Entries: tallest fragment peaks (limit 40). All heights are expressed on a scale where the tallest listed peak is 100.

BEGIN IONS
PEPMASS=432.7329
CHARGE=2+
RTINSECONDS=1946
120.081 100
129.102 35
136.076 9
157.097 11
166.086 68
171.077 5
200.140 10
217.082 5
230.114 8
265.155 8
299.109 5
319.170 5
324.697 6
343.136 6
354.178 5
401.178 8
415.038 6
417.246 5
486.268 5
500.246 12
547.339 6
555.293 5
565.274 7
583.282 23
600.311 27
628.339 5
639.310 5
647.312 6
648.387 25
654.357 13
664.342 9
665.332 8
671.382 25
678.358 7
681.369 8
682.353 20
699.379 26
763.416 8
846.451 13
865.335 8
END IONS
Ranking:
- AKTQGNVF, probability 75%
- DTRLNVF, probability 25%
Another sequence also explains some of the peaks.
Fragment matches under the best match:
y_1: 166.09
y_2: 265.16
y_6: 665.33
b_2: 200.14
b_5: 486.27
b_6: 600.31
b_7: 699.38
y_6-H2O: 647.31
b_6-NH3: 583.28
b_7-H2O: 681.37
b_7-NH3: 682.35
a_7: 671.38
int TQ: 230.11
int TQGN: 401.18
imm F: 120.08

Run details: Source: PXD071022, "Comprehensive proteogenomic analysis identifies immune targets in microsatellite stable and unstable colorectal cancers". Sample from Homo sapiens. The sample: material: primary tumor tissue (colon); clinical group: colorectal adenocarcinoma; extract: HLA class I peptides (W6/32 immunoprecipitation). The peptides went into the measurement without being digested by a protease. Instrument: Orbitrap Ascend.